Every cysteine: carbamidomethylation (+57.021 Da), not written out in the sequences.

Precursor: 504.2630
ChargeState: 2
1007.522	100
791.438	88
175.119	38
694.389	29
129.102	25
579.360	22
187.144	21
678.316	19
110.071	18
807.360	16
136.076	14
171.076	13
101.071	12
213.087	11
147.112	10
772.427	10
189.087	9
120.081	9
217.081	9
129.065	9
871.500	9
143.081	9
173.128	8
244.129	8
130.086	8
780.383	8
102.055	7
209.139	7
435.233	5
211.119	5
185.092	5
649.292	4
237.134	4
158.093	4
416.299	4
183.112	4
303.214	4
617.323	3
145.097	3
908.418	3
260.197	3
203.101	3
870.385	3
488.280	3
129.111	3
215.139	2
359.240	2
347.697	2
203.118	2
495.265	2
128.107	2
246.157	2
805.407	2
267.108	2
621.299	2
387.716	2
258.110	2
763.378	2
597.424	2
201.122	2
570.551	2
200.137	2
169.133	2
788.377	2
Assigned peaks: 175.119 y1 +R, 303.214 y2 +K, 416.299 y3 +I, 579.360 y4 +Y, 694.389 y5 +D, 347.697 y5++, 791.438 y6 +P, 217.081 b2 +TD, 158.093 y1-NH3, 189.087 a2, 136.076 immonium Y
Possible peptides:
1. TDPDYIKR (confidence 99%)
Modified residues: none
Molecular formula: C44H70N12O15
Precursor error: +3.1 ppm
Bonds covered: 6 of 7
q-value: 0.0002
Neutral mass: 1006.511 Da

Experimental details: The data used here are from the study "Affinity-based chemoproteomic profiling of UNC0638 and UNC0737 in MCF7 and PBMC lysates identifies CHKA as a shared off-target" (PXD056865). The sample under study is from Homo sapiens. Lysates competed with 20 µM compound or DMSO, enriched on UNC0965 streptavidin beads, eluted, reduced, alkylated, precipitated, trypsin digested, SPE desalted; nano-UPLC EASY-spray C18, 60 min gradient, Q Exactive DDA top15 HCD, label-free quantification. Sample details: strain: peripheral blood mononuclear cells; material: whole cell lysate; extract: affinity pull-down on immobilised UNC0965 (biotinylated UNC0638). Digestion enzyme: trypsin. The instrument was Q Exactive. The software merged each recognised isotope cluster into one peak at charge 1.